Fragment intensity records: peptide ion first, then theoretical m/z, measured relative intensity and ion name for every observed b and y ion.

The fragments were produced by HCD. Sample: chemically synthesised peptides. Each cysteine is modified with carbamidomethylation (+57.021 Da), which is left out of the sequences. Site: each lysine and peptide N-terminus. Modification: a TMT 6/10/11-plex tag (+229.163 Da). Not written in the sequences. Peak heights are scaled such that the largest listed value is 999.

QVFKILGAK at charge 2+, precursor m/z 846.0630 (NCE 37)
m/z=358.229, I=999 "b1"
m/z=376.276, I=719 "y1"
m/z=447.313, I=270 "y2"
m/z=457.297, I=659 "b2"
m/z=481.315, I=120 "b4 2+"
m/z=504.334, I=949 "y3"
m/z=537.857, I=150 "b5 2+"
m/z=544.384, I=140 "y6 2+"
m/z=594.399, I=130 "b6 2+"
m/z=604.366, I=400 "b3"
m/z=617.418, I=719 "y4"
m/z=617.918, I=220 "y7 2+"
m/z=622.910, I=130 "b7 2+"
m/z=658.429, I=70 "b8 2+"
m/z=667.452, I=340 "y8 2+"
m/z=730.502, I=500 "y5"
m/z=961.624, I=799 "b4"
m/z=1074.708, I=549 "b5"
m/z=1087.760, I=260 "y6"
m/z=1187.792, I=340 "b6"
m/z=1234.829, I=300 "y7"
m/z=1244.813, I=200 "b7"
m/z=1315.850, I=160 "b8"
m/z=1333.897, I=300 "y8"

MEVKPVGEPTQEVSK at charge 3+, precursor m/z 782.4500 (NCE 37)
m/z=361.211, I=170 "b1"
m/z=376.276, I=589 "y1"
m/z=463.308, I=679 "y2"
m/z=473.793, I=599 "b4 2+"
m/z=490.253, I=430 "b2"
m/z=509.293, I=80 "y7 2+"
m/z=522.320, I=80 "b5 2+"
m/z=562.376, I=420 "y3"
m/z=571.854, I=360 "b6 2+"
m/z=589.322, I=290 "b3"
m/z=600.365, I=310 "b7 2+"
m/z=664.886, I=999 "b8 2+"
m/z=691.419, I=380 "y4"
m/z=713.412, I=150 "b9 2+"
m/z=763.936, I=130 "b10 2+"
m/z=819.477, I=270 "y5"
m/z=827.966, I=200 "b11 2+"
m/z=879.014, I=130 "y12 2+"
m/z=892.487, I=370 "b12 2+"
m/z=920.525, I=180 "y6"
m/z=928.548, I=80 "y13 2+"
m/z=942.021, I=110 "b13 2+"
m/z=946.580, I=330 "b4"
m/z=985.537, I=100 "b14 2+"
m/z=993.070, I=90 "y14 2+"
m/z=1017.578, I=759 "y7"
m/z=1146.620, I=70 "y8"
m/z=1199.722, I=70 "b7"
m/z=1203.642, I=210 "y9"
m/z=1328.765, I=190 "b8"
m/z=1399.763, I=340 "y11"

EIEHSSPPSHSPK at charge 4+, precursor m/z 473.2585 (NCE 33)
m/z=237.168, I=130 "y2 2+"
m/z=280.684, I=20 "y3 2+"
m/z=349.213, I=20 "y4 2+"
m/z=359.213, I=30 "b1"
m/z=369.703, I=120 "b4 2+"
m/z=376.276, I=120 "y1"
m/z=413.219, I=60 "b5 2+"
m/z=441.256, I=20 "y6 2+"
m/z=444.224, I=20 "b10 3+"
m/z=456.735, I=60 "b6 2+"
m/z=472.297, I=50 "b2"
m/z=473.328, I=999 "y2"
m/z=489.782, I=140 "y7 2+"
m/z=505.261, I=20 "b7 2+"
m/z=533.298, I=30 "y8 2+"
m/z=560.361, I=120 "y3"
m/z=576.814, I=20 "y9 2+"
m/z=597.304, I=70 "b9 2+"
m/z=601.339, I=240 "b3"
m/z=738.398, I=30 "b4"
m/z=784.451, I=10 "y5"
m/z=825.430, I=30 "b5"
m/z=881.504, I=20 "y6"
m/z=912.462, I=60 "b6"

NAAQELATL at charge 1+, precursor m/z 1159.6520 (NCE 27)
m/z=344.213, I=130 "b1"
m/z=415.250, I=180 "b2"
m/z=486.287, I=280 "b3"
m/z=614.346, I=340 "b4"
m/z=743.389, I=759 "b5"
m/z=856.473, I=939 "b6"
m/z=927.510, I=999 "b7"
m/z=1028.557, I=579 "b8"

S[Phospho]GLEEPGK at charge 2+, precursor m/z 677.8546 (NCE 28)
m/z=376.276, I=210 "y1"
m/z=397.169, I=290 "b1"
m/z=433.297, I=40 "y2"
m/z=530.350, I=999 "y3"
m/z=567.274, I=160 "b3"
m/z=659.393, I=260 "y4"
m/z=696.317, I=250 "b4"
m/z=788.435, I=180 "y5"
m/z=825.359, I=450 "b5"
m/z=901.519, I=90 "y6"
m/z=958.541, I=330 "y7"

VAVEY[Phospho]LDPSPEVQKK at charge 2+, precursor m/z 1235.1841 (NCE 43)
m/z=329.239, I=799 "b1"
m/z=376.276, I=210 "y1"
m/z=400.276, I=999 "b2"
m/z=499.344, I=440 "b3"
m/z=628.387, I=480 "b4"
m/z=637.398, I=20 "y7 2+"
m/z=685.924, I=60 "y8 2+"
m/z=733.534, I=210 "y2"
m/z=861.592, I=110 "y3"
m/z=871.416, I=130 "b5"
m/z=960.661, I=80 "y4"
m/z=984.500, I=40 "b6"
m/z=1099.527, I=150 "b7"
m/z=1186.756, I=120 "y6"
m/z=1273.788, I=20 "y7"
m/z=1370.841, I=130 "y8"
m/z=1485.868, I=10 "y9"

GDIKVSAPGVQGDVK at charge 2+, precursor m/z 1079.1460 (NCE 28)
m/z=376.276, I=400 "y1"
m/z=402.219, I=266 "b2"
m/z=475.344, I=999 "y2"
m/z=515.303, I=67 "b3"
m/z=590.371, I=67 "y3"
m/z=647.393, I=200 "y4"
m/z=775.451, I=200 "y5"
m/z=821.998, I=133 "y12 2+"
m/z=841.978, I=266 "b13 2+"
m/z=872.561, I=400 "b4"
m/z=878.540, I=599 "y13 2+"
m/z=936.054, I=67 "y14 2+"
m/z=971.629, I=400 "b5"
m/z=1028.594, I=932 "y8"
m/z=1058.661, I=333 "b6"
m/z=1099.631, I=200 "y9"
m/z=1129.698, I=666 "b7"
m/z=1186.663, I=400 "y10"
m/z=1285.731, I=200 "y11"
m/z=1382.841, I=133 "b10"
m/z=1510.899, I=133 "b11"
m/z=1682.948, I=400 "b13"
m/z=1782.016, I=67 "b14"

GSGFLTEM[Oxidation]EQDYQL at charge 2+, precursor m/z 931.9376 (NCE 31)
m/z=132.102, I=40 "y1"
m/z=260.160, I=260 "y2"
m/z=287.192, I=40 "b1"
m/z=374.224, I=70 "b2"
m/z=423.224, I=60 "y3"
m/z=431.245, I=90 "b3"
m/z=578.314, I=519 "b4"
m/z=691.398, I=899 "b5"
m/z=792.445, I=649 "b6"
m/z=921.488, I=999 "b7"
m/z=1068.523, I=360 "b8"
m/z=1197.566, I=280 "b9"
m/z=1325.625, I=150 "b10"
m/z=1440.651, I=290 "b11"
m/z=1603.715, I=90 "b12"

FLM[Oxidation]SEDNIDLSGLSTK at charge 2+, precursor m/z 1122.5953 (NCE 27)
m/z=376.276, I=444 "y1"
m/z=377.239, I=361 "b1"
m/z=477.323, I=278 "y2"
m/z=490.323, I=361 "b2"
m/z=564.355, I=500 "y3"
m/z=637.358, I=222 "b3"
m/z=677.440, I=83 "y4"
m/z=734.461, I=305 "y5"
m/z=821.493, I=472 "y6"
m/z=853.433, I=166 "b5"
m/z=934.577, I=999 "y7"
m/z=968.460, I=694 "b6"
m/z=1049.604, I=389 "y8"
m/z=1162.688, I=111 "y9"
m/z=1195.587, I=166 "b8"
m/z=1276.731, I=555 "y10"
m/z=1310.614, I=444 "b9"
m/z=1391.758, I=111 "y11"
m/z=1423.698, I=139 "b10"
m/z=1680.835, I=111 "b13"

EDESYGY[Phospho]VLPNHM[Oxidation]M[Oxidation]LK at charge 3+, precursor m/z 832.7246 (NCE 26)
m/z=359.213, I=30 "b1"
m/z=376.276, I=110 "y1"
m/z=392.219, I=20 "y4 2+"
m/z=460.748, I=200 "y5 2+"
m/z=474.240, I=120 "b2"
m/z=489.360, I=50 "y2"
m/z=517.770, I=20 "y6 2+"
m/z=566.296, I=999 "y7 2+"
m/z=603.282, I=50 "b3"
m/z=622.838, I=130 "y8 2+"
m/z=636.395, I=60 "y3"
m/z=672.372, I=30 "y9 2+"
m/z=690.314, I=30 "b4"
m/z=783.431, I=80 "y4"
m/z=822.398, I=40 "y11 2+"
m/z=853.378, I=60 "b5"
m/z=857.372, I=140 "b12 2+"
m/z=910.399, I=60 "b6"
m/z=930.889, I=70 "b13 2+"
m/z=1011.967, I=30 "y14 2+"
m/z=1034.532, I=20 "y6"
m/z=1060.949, I=30 "b15 2+"
m/z=1131.585, I=80 "y7"
m/z=1153.429, I=90 "b7"
m/z=1252.497, I=130 "b8"
m/z=1365.581, I=310 "b9"
m/z=1576.677, I=30 "b11"

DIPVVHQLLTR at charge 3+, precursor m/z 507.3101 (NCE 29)
m/z=175.119, I=140 "y1"
m/z=276.167, I=50 "y2"
m/z=345.197, I=90 "b1"
m/z=384.230, I=959 "y6 2+"
m/z=389.251, I=180 "y3"
m/z=433.764, I=210 "y7 2+"
m/z=445.768, I=380 "b6 2+"
m/z=458.281, I=559 "b2"
m/z=502.335, I=589 "y4"
m/z=509.798, I=529 "b7 2+"
m/z=531.825, I=110 "y9 2+"
m/z=555.334, I=60 "b3"
m/z=566.340, I=210 "b8 2+"
m/z=588.367, I=60 "y10 2+"
m/z=622.882, I=80 "b9 2+"
m/z=630.393, I=999 "y5"
m/z=654.402, I=919 "b4"
m/z=673.406, I=10 "b10 2+"
m/z=753.471, I=989 "b5"
m/z=767.452, I=639 "y6"
m/z=866.521, I=170 "y7"
m/z=890.530, I=40 "b6"
m/z=965.589, I=40 "y8"
m/z=1062.642, I=10 "y9"

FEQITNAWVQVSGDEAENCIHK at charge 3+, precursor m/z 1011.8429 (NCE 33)
m/z=257.171, I=108 "y2 2+"
m/z=376.276, I=734 "y1"
m/z=377.239, I=36 "b1"
m/z=393.728, I=48 "y4 2+"
m/z=450.750, I=132 "y5 2+"
m/z=506.281, I=120 "b2"
m/z=513.335, I=686 "y2"
m/z=515.271, I=60 "y6 2+"
m/z=550.790, I=144 "y7 2+"
m/z=615.311, I=72 "y8 2+"
m/z=626.419, I=156 "y3"
m/z=634.340, I=241 "b3"
m/z=701.335, I=72 "y10 2+"
m/z=744.851, I=180 "y11 2+"
m/z=747.424, I=325 "b4"
m/z=786.449, I=169 "y4"
m/z=794.385, I=72 "y12 2+"
m/z=848.472, I=205 "b5"
m/z=858.415, I=72 "y13 2+"
m/z=900.492, I=217 "y5"
m/z=907.949, I=60 "y14 2+"
m/z=962.514, I=265 "b6"
m/z=1029.535, I=132 "y6"
m/z=1033.552, I=999 "b7"
m/z=1100.572, I=169 "y7"
m/z=1219.631, I=277 "b8"
m/z=1229.615, I=60 "y8"
m/z=1318.699, I=241 "b9"
m/z=1344.641, I=48 "y9"
m/z=1401.663, I=120 "y10"
m/z=1446.758, I=84 "b10"
m/z=1488.695, I=241 "y11"
m/z=1545.826, I=36 "b11"
m/z=1587.763, I=84 "y12"

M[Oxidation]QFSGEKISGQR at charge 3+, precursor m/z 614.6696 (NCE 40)
m/z=175.119, I=999 "y1"
m/z=303.178, I=71 "y2"
m/z=360.199, I=196 "y3"
m/z=377.206, I=107 "b1"
m/z=447.231, I=268 "y4"
m/z=459.290, I=339 "y6 2+"
m/z=505.264, I=89 "b2"
m/z=523.811, I=54 "y7 2+"
m/z=552.322, I=357 "y8 2+"
m/z=595.838, I=464 "y9 2+"
m/z=641.847, I=107 "b7 2+"
m/z=669.372, I=339 "y10 2+"
m/z=698.389, I=36 "b8 2+"
m/z=733.402, I=571 "y11 2+"
m/z=770.416, I=54 "b10 2+"
m/z=834.445, I=36 "b11 2+"
m/z=917.573, I=54 "y6"
m/z=1046.616, I=36 "y7"
m/z=1103.637, I=125 "y8"
m/z=1190.669, I=161 "y9"
m/z=1337.737, I=107 "y10"

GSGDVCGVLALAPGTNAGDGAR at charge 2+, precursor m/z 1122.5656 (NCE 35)
m/z=175.119, I=250 "y1"
m/z=246.156, I=20 "y2"
m/z=287.192, I=80 "b1"
m/z=303.178, I=999 "y3"
m/z=374.224, I=70 "b2"
m/z=418.204, I=20 "y4"
m/z=431.245, I=40 "b3"
m/z=475.226, I=30 "y5"
m/z=546.263, I=919 "y6"
m/z=645.341, I=170 "b5"
m/z=660.306, I=40 "y7"
m/z=761.354, I=40 "y8"
m/z=805.371, I=170 "b6"
m/z=818.375, I=60 "y9"
m/z=862.393, I=330 "b7"
m/z=915.428, I=609 "y10"
m/z=961.461, I=490 "b8"
m/z=986.465, I=300 "y11"
m/z=1074.545, I=410 "b9"
m/z=1099.549, I=190 "y12"
m/z=1145.582, I=519 "b10"
m/z=1170.586, I=250 "y13"
m/z=1258.666, I=350 "b11"
m/z=1283.670, I=210 "y14"
m/z=1329.703, I=280 "b12"
m/z=1382.739, I=50 "y15"
m/z=1426.756, I=40 "b13"
m/z=1439.760, I=150 "y16"
m/z=1599.791, I=120 "y17"
m/z=1698.859, I=180 "y18"
m/z=1813.886, I=10 "y19"
m/z=1941.954, I=30 "b19"